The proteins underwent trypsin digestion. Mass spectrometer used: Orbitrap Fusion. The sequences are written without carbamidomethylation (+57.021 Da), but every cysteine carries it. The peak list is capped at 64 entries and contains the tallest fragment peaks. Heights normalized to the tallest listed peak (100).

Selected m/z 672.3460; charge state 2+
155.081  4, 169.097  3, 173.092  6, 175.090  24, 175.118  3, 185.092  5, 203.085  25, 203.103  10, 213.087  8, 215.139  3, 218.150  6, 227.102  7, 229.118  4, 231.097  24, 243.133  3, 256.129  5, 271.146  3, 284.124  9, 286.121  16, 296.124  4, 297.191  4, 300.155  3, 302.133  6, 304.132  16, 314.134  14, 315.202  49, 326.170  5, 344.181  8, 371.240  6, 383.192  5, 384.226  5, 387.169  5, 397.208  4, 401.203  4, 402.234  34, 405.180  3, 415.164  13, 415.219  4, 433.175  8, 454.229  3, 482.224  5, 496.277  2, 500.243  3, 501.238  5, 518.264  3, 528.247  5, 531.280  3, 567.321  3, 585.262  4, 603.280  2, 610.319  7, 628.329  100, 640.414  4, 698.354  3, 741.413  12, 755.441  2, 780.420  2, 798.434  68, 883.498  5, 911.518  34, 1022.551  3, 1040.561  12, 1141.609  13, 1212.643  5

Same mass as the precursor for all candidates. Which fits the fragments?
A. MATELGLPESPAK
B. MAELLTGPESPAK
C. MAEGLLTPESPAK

Answer: A

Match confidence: almost certain, 99%
Annotated peaks:
- y6, 628.329
- y8, 798.434
- y3, 315.202
- y4, 402.234
- y9, 911.518
- b2, 203.085
- a2, 175.090
- TE internal, 231.097
- b3-H2O, 286.121
- b3, 304.132
- PES internal, 314.134
- b4-H2O, 415.164
- y11, 1141.609
- y7, 741.413
- y10, 1040.561
- TE-CO internal, 203.103
- ATE-H2O internal, 284.124
- TE-H2O internal, 213.087
- TEL internal, 344.181
- b4, 433.175
- PE internal, 227.102
- y6-H2O, 610.319
- AT internal, 173.092
- ATE internal, 302.133
- y2, 218.150
- y4-H2O, 384.226
- SP internal, 185.092
- TEL-H2O internal, 326.170
- PESPA internal, 482.224
- y12, 1212.643
- b5-H2O, 528.247
- SPA internal, 256.129
- y3-H2O, 297.191
- TELG internal, 401.203
- ATEL internal, 415.219
- AT-H2O internal, 155.081
- GLPE internal, 397.208
- PES-H2O internal, 296.124
- y5, 531.280
- y10-H2O, 1022.551
- ELG internal, 300.155
- EL internal, 243.133
- b7-H2O, 698.354
- EL-CO internal, 215.139
- PA internal, 169.097
- a4, 405.180
- b6, 603.280
- y8-H2O, 780.420